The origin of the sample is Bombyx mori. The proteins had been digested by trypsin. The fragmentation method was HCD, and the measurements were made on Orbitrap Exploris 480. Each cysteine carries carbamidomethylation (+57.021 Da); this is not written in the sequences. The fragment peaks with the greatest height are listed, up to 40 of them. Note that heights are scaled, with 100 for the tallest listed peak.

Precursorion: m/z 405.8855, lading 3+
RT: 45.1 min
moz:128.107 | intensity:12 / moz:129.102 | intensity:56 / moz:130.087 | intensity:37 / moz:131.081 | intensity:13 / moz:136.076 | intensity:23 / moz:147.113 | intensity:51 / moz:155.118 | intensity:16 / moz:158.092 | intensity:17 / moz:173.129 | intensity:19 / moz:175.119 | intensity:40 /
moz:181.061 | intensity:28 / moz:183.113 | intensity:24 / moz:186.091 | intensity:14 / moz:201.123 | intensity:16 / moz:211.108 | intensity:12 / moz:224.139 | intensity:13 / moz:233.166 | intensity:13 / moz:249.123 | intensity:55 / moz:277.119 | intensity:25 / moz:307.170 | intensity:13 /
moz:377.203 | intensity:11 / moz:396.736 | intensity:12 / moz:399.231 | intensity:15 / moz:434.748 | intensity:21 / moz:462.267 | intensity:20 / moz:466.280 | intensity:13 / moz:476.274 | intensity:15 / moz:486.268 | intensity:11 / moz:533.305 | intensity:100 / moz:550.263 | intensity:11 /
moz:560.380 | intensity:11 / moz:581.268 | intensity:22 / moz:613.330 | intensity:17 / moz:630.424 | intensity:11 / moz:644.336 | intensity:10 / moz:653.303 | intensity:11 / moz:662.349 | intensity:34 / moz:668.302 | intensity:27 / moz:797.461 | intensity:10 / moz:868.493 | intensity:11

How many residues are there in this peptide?
A total of 11 residues.

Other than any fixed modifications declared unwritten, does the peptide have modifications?
Yes - oxidation on M1.

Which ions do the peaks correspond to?
129.102 (y(1)-H2O) | 147.113 (y(1)) | 130.087 (y(1)-NH3) | 434.748 (y(8)++) | 613.330 (y(5)) | 476.274 (y(4)) | 399.231 (y(7)++) | 307.170 (y(5)++) | 868.493 (y(8)) | 377.203 (y(3)) | 797.461 (y(7))

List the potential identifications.
M(+15.99)TVAALHVTEK (almost certain)

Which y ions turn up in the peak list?
y1, y3, y4, y5, y7 and y8.

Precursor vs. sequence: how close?
A theoretical m/z of 405.8849 puts the error at +1.4 ppm.